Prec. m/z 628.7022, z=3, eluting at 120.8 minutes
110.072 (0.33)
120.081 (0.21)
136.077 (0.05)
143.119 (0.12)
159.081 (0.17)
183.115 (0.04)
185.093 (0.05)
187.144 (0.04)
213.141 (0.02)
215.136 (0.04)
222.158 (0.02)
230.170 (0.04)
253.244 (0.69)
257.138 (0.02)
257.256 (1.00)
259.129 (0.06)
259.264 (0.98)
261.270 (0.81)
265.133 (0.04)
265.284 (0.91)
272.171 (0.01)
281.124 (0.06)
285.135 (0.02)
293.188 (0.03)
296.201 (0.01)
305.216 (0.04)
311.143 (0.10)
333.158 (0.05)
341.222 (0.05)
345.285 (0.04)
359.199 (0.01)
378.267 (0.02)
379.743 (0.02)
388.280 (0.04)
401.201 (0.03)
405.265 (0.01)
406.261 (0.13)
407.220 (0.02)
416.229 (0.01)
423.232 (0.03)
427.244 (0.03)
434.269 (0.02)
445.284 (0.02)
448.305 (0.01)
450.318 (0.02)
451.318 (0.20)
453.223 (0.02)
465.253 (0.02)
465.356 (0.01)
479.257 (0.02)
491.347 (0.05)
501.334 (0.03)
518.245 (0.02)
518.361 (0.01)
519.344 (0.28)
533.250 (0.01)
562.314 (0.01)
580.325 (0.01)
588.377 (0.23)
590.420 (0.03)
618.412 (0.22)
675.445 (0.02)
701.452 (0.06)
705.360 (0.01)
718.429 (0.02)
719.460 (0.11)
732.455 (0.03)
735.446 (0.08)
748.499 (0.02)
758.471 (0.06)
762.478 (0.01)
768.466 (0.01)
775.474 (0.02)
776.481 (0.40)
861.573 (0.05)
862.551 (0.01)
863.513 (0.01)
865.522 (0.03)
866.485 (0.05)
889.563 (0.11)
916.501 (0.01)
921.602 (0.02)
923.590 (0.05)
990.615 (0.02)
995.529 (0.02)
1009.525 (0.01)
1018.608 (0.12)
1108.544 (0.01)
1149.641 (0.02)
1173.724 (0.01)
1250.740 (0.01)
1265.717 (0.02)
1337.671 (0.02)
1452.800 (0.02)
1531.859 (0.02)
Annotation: 776.481: b5 | 110.072: immonium H | 519.344: b2 | 588.377: y2 | 618.412: b3 | 120.081: immonium F | 451.318: y1 | 406.261: b1 | 1018.608: b7 | 889.563: b6 | 719.460: b4 | 735.446: y3 | 758.471: b5-H2O | 701.452: b4-H2O | 491.347: a2 | 861.573: a6 | 866.485: y4 | 305.216: whole tag | 401.201: internal TGIE | 590.420: a3 | 501.334: b2-H2O | 995.529: y5 | 378.267: a1 | 990.615: a7 | 1149.641: b8
Rank 1: [TMTpro]-TIVTGIEMFHK[TMTpro] (very strong)
Molecular formula: C74[13C]14H144N16[15N]4O22S
Monoisotopic mass: 1883.0836 Da
Intensity explained: 32%
Backbone bonds with an ion: 10 of 10
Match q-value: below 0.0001
Observed mass: 1883.085 Da
Order not fixed by the main ion series: none

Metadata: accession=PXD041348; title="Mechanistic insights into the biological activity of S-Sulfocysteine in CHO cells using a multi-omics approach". Sample from Cricetulus griseus. Conditions of this sample: run type: fraction series; strain: CHO-K1 GS; material: cells; extract: tryptic peptides, high pH reversed-phase fraction; fraction: fraction 4. Protein cleavage by trypsin. The spectra were recorded on timsTOF Pro.